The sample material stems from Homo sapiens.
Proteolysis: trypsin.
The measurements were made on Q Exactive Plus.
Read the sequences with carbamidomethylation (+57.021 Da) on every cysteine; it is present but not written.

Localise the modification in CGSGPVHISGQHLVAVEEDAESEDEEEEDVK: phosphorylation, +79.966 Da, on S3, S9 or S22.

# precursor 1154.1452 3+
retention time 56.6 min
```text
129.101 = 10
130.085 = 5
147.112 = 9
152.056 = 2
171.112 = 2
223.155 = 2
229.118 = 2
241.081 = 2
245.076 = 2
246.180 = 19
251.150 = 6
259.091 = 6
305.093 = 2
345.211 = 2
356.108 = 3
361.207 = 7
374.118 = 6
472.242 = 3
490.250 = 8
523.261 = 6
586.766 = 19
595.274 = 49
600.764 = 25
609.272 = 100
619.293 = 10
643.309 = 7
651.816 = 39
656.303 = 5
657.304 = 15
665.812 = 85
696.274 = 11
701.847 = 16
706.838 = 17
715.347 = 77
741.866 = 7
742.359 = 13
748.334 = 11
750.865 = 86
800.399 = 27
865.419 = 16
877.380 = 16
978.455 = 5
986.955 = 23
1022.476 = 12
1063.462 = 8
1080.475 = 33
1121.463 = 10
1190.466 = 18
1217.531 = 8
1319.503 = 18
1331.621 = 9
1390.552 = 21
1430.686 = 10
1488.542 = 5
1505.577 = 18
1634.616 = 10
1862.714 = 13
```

For b12(2+) at 609.272, b13(2+) at 665.812 and b15(2+) at 750.865, S22 gives a match and placement on S9 gives none. ion(s): b12(2+) at 609.272, b13(2+) at 665.812 and b15(2+) at 750.865 | fits: S22 | does not fit: S3. The modification is placed on S22, which gives CGSGPVHISGQHLVAVEEDAES[Phospho]EDEEEEDVK.

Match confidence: high, 99%
What each peak is: b12(2+) = 609.27 | b15(2+) = 750.87 | b13(2+) = 665.81 | b14(2+) = 715.35 | b11 = 1080.48 | b16(2+) = 800.40 | b12-NH3(2+) = 600.76 | b19(2+) = 986.96 | y12-H3PO4 = 1390.55 | y2 = 246.18 | y13-H3PO4 = 1505.58 | y10-H3PO4 = 1190.47 | y11-H3PO4 = 1319.50 | b14-NH3(2+) = 706.84 | y7 = 877.38 | b13-NH3(2+) = 657.30 | b15-NH3(2+) = 742.36 | y16-H3PO4 = 1862.71 | b20(2+) = 1022.48 | y6 = 748.33 | y5 = 619.29 | y9 = 1121.46 | y1-H2O = 129.10 | y14-H3PO4 = 1634.62 | y1 = 147.11 | b12 = 1217.53 | b11-NH3 = 1063.46 | y4 = 490.25 | y3 = 361.21 | b15-H2O(2+) = 741.87 | int(EED) = 374.12 | int(HI) = 251.15 | int(EE) = 259.09 | y12 = 1488.54 | y1-NH3 = 130.09 | b19-NH3(2+) = 978.46 | int(EED-H2O) = 356.11 | y4-H2O = 472.24 | int(VA) = 171.11 | int(EE-H2O) = 241.08 | int(HI-CO) = 223.16 | int(ED) = 245.08 | int(VE) = 229.12 | b3 = 305.09